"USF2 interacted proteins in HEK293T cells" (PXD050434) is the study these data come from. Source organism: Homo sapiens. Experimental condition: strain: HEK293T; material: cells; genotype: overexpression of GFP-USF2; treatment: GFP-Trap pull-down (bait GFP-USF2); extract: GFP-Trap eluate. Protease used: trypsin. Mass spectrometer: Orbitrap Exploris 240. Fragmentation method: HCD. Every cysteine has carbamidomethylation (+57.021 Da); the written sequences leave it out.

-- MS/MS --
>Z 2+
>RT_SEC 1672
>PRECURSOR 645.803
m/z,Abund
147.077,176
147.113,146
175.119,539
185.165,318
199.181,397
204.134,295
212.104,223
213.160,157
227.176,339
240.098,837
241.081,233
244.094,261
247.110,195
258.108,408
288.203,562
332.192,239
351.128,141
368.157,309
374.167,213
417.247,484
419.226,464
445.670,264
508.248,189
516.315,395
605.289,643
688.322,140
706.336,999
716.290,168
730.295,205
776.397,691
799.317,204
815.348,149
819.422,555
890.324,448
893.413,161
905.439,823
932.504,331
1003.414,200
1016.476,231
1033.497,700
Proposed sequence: EQQEEMVELR (confidence 99%)
Modifications: none | Formula: C52H87N15O21S | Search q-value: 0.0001 | From protein: Kinesin-like protein KIF7 (KIF7, Q2M1P5) | Species: Homo sapiens | Observed mass: 1289.591 Da
Fragment assignments: y1 = 175.119, b2-H2O = 240.098, b2-NH3 = 241.081, b2 = 258.108, y2 = 288.203, b3-H2O = 368.157, y3 = 417.247, y8-H2O^2 = 508.248, y4 = 516.315, y6 = 776.397, y7 = 905.439, y8-NH3 = 1016.476, y8 = 1033.497